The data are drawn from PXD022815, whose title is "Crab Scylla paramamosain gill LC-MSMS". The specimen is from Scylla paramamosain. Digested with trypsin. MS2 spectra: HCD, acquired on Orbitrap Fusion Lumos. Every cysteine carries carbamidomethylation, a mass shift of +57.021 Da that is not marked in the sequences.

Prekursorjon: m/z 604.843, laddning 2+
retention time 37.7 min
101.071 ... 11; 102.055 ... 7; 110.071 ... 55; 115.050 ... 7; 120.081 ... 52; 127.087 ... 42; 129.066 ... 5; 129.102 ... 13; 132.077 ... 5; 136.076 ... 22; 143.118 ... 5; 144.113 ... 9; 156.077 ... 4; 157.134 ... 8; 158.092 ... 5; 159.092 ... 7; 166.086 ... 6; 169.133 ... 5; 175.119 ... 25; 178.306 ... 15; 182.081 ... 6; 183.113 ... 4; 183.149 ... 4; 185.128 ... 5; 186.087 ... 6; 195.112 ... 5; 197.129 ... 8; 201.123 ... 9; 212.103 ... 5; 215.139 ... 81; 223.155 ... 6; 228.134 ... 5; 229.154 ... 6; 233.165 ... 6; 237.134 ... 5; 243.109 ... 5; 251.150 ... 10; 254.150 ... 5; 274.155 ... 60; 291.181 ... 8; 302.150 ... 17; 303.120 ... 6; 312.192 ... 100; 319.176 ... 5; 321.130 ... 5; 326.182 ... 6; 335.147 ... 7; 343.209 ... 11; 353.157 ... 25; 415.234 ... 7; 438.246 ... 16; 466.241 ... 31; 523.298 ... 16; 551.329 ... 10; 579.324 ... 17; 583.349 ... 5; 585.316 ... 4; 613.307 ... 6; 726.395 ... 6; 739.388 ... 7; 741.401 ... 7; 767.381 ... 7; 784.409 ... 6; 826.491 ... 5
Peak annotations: no assignments
First choice: unassigned
Observed mass: 1207.671 Da